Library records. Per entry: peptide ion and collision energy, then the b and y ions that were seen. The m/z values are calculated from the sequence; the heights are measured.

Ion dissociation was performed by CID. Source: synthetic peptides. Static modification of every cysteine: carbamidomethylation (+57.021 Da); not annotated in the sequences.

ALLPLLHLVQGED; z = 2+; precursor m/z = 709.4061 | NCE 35
263.087	2	y2
298.213	8	b3
320.109	10	y3
395.265	2	b4
436.292	1	b8^2+
448.167	26	y4
455.735	1	y8^2+
485.826	2	b9^2+
508.349	4	b5
547.236	3	y5
549.855	17	b10^2+
560.803	26	y10^2+
578.366	13	b11^2+
617.346	27	y11^2+
621.433	11	b6
642.887	100	b12^2+
660.320	6	y6
673.888	10	y12^2+
758.492	3	b7
797.379	5	y7
871.576	4	b8
910.463	2	y8
970.645	61	b9
1023.547	2	y9
1098.703	56	b10
1120.600	30	y10
1155.725	8	b11
1233.684	2	y11

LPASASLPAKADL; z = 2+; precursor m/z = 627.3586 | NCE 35
211.144	4	b2
247.129	3	y2
282.181	4	b3
318.166	2	y3
364.221	1	y7^2+
369.213	3	b4
407.737	2	y8^2+
440.250	11	b5
443.256	6	y9^2+
446.261	5	y4
468.779	4	b10^2+
486.772	11	y10^2+
504.298	5	b11^2+
517.298	3	y5
522.290	3	y11^2+
527.282	12	b6
561.811	100	b12^2+
570.817	37	y12^2+
614.351	59	y6
640.366	13	b7
727.435	15	y7
737.419	1	b8
808.456	5	b9
814.467	33	y8
885.504	10	y9
936.551	5	b10
972.536	9	y10
1007.588	11	b11
1043.573	8	y11
1122.615	5	b12
1140.626	2	y12

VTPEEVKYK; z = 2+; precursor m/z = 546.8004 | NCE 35
201.123	3	b2
310.176	1	y2
438.271	11	y3
446.742	100	y7^2+
497.266	7	y8^2+
666.382	3	y5
795.425	1	y6
892.477	24	y7